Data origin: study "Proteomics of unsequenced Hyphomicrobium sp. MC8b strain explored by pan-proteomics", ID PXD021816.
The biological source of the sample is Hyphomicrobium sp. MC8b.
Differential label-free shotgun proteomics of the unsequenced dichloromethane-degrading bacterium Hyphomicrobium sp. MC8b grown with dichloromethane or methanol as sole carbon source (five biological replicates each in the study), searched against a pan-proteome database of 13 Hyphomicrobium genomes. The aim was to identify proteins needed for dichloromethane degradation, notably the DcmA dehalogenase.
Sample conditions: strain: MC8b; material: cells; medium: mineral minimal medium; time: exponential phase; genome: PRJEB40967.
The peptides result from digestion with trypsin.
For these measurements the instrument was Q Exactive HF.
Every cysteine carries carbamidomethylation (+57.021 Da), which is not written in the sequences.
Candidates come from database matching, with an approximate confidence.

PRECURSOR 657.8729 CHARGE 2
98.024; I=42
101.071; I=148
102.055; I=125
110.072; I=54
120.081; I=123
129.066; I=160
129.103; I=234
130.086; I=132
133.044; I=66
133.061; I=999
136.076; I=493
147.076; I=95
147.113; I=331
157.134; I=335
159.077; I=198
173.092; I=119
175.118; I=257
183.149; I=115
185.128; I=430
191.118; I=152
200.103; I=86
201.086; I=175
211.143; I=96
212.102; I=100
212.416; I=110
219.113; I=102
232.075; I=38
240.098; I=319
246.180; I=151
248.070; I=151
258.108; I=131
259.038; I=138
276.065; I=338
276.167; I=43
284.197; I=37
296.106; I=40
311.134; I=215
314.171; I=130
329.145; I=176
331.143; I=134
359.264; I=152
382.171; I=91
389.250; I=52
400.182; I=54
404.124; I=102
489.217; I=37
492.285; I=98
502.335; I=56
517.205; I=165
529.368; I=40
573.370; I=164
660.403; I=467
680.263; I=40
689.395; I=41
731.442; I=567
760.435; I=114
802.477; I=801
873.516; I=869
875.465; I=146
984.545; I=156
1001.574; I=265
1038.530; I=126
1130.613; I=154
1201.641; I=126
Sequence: IAEQAAASALLTR
Confidence in the match: 0.99
Not ruled out: n/a
Calculated mass: 1313.7303 Da
Cleavages seen: 12 of 12
Protein: Ribonuclease 3 (rnc, A0A1I7N1T2)
Observed mass: 1313.731 Da
Residues the ladder does not order: none
Peaks accounted for:
- imm. Q, 101.07
- imm. E, 102.06
- a2, 157.13
- AS internal, 159.08
- AE-CO internal, 173.09
- y1, 175.12
- b2, 185.13
- QA internal, 200.10
- AE internal, 201.09
- EQ-H2O internal, 240.10
- EQ internal, 258.11
- y2, 276.17
- AEQ-H2O internal, 311.13
- b3, 314.17
- AEQ internal, 329.15
- y3, 389.25
- AEQA internal, 400.18
- y10-H2O++, 492.29
- y4, 502.34
- y5, 573.37
- y6, 660.40
- y7, 731.44
- y8, 802.48
- y9, 873.52
- y10-NH3, 984.55
- y10, 1001.57
- y11, 1130.61
- y12, 1201.64